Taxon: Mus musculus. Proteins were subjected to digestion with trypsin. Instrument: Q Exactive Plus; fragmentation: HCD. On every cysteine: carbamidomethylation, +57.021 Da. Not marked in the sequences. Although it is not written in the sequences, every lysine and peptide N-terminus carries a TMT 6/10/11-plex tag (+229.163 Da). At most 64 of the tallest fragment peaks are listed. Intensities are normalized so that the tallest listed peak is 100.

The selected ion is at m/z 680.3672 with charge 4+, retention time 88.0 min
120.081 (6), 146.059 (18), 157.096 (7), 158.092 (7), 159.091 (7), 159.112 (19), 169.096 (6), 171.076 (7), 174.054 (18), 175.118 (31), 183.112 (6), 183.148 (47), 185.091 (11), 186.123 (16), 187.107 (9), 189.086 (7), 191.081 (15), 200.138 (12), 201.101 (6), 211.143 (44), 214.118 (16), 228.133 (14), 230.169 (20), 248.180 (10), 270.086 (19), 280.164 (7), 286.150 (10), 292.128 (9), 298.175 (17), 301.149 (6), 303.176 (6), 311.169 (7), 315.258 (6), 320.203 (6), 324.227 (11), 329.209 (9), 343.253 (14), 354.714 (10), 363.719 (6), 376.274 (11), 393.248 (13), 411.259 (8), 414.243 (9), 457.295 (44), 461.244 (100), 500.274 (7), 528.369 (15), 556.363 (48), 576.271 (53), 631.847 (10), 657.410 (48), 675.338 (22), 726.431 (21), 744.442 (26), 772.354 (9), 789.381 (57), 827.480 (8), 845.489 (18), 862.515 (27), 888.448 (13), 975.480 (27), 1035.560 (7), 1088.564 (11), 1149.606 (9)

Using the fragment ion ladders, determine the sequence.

Precursor m/z 680.3672, charge 4+, neutral mass 2717.440 Da.

The y ladder begins at 19.018 (water plus a proton) and is read from the C-terminus:
y1 175.118: +156.100 = R
y2 303.176: +128.058 = Q
y4 461.244: +158.068 = possibly A + S, or G + T
y5 576.271: +115.027 = D
y6 675.338: +99.067 = V
y7 789.381: +114.043 = N
y8 888.448: +99.067 = V
y9 975.480: +87.032 = S
y10 1088.564: +113.084 = L/I
Last y ion to whole peptide (MH+): 1629.88 = a gap, not read here

Reading the b ions from the N-terminus, with a proton (1.007) as the start:
b1 343.253: +342.246 = L/I with the terminal +229.16
b2 457.295: +114.042 = N
b3 556.363: +99.068 = V
b4 657.410: +101.047 = T
b5 744.442: +87.032 = S
b6 845.489: +101.047 = T
b7 1035.560: +190.071 = W(+3.99)
b8 1149.606: +114.046 = N

Across the two ladders, b 1149.606 to the complement of y 1088.564: 481.28 = a gap, not read here

Combined: LNVTSTW(kyn)N[481.28]LSVNVD[158.068]QR. These steps give only the mass of each gap. Each L may be isoleucine.

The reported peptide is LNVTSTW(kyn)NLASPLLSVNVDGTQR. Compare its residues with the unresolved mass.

481.28: LASPL, 481.290 by calculation
158.068: GT, 158.069 by calculation
The peptide's calculated mass is 2717.455 Da.

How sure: 0.90
Assignments: y4 (461.244); y7 (789.381); y5 (576.271); b4 (657.410); b3 (556.363); internal PL-CO (183.148); internal PL (211.143); b2 (457.295); y1 (175.118); y9 (975.480); b5 (744.442); y6 (675.338); b5-H2O (726.431); tag ion (230.169); internal SV-CO (159.112); b6 (845.489); internal SPL (298.175); internal NV (214.118); internal NV-CO (186.123); a3 (528.369); internal NL (228.133); b1 (343.253); y8 (888.448); internal NL-CO (200.138); y10 (1088.564); internal SP (185.091); internal PLL (324.227); y2-NH3 (286.150); internal TW(kyn) (292.128); b8 (1149.606); y7-NH3 (772.354); internal SV (187.107); internal SPLL (411.259); b6-H2O (827.480); b7 (1035.560); internal SPL-H2O (280.164); internal TS (189.086); immonium W (159.091); y1-NH3 (158.092); internal SP-CO (157.096); internal TS-H2O (171.076); internal SVN (301.149); y2 (303.176); a1 (315.258); internal SV-H2O (169.096)